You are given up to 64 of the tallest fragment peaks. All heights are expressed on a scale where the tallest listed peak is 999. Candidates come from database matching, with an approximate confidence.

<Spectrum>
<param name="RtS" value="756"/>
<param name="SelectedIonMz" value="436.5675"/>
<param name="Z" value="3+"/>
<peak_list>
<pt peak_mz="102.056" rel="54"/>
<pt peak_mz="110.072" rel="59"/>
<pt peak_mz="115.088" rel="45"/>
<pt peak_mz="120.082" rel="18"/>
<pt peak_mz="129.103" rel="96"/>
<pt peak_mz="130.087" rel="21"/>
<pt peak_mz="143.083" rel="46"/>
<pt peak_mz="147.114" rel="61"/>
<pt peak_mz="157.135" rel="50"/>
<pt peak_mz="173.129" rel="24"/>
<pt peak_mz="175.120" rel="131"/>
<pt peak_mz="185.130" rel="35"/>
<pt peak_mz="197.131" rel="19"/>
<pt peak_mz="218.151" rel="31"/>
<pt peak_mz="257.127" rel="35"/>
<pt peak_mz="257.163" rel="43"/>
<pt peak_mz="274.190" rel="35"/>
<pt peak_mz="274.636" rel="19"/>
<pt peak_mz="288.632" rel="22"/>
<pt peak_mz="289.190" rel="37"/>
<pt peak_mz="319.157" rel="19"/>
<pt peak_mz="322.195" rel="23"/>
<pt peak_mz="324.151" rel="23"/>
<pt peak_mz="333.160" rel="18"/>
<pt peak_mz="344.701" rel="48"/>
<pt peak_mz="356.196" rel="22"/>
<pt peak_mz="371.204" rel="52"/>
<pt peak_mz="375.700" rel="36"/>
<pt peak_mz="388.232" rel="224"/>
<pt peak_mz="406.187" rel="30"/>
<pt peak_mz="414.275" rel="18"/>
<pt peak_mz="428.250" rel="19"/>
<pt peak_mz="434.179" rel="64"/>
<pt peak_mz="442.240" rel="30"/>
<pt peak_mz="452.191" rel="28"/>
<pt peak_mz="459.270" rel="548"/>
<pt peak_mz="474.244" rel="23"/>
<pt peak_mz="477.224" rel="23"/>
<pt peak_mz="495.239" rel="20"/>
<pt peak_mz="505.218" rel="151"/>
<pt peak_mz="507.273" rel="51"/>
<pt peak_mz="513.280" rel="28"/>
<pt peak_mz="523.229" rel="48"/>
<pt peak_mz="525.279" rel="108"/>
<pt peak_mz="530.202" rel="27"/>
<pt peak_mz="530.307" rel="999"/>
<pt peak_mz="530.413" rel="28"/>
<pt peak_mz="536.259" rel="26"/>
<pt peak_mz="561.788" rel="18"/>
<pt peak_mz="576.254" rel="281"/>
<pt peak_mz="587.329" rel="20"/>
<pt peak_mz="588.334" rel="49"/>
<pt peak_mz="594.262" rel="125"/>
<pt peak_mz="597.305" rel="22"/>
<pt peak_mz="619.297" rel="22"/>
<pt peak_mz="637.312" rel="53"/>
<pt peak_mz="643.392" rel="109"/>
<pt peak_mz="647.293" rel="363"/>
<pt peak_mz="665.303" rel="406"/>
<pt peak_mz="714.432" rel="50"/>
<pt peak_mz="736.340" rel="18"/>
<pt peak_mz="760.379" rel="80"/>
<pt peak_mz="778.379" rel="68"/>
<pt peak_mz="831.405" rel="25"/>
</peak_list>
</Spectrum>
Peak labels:
102.056 → a1
110.072 → imm(H)
115.088 → AA-CO internal
143.083 → AA internal
157.135 → AI-CO internal
175.120 → y1
185.130 → AI internal
257.127 → AAN internal
257.163 → y2-NH3
274.190 → y2
288.632 → b6-H2O^2+
324.151 → b7-H2O^2+
356.196 → AANV internal
371.204 → y3-NH3
388.232 → y3
434.179 → b4-H2O
442.240 → y4-NH3
452.191 → b4
459.270 → y4
505.218 → b5-H2O
513.280 → y5-NH3
523.229 → b5
530.307 → y5
576.254 → b6-H2O
594.262 → b6
637.312 → a7
643.392 → y6
647.293 → b7-H2O
665.303 → b7
714.432 → y7
760.379 → b8-H2O
Peptide call: EGQHAAAIAANVR - very strong
PTMs: none
Error: +4.9 ppm
Intensity explained: 80%
Bonds covered: 9 of 12
Neutral mass: 1306.681 Da

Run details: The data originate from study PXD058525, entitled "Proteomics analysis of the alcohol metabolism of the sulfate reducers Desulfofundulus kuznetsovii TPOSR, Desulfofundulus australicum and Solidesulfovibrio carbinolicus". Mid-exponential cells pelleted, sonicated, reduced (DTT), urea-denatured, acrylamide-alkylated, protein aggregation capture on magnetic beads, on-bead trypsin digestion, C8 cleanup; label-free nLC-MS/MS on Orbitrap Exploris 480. Recorded for this sample: material: cells; genotype: wild type; treatment: electron donor: methanol; dose: 20 mM; medium: sulfate basal medium with cobalt and vitamin B12; time: mid-exponential phase. The peptides result from digestion with trypsin. Mass spectrometer Orbitrap Exploris 480, fragmentation HCD.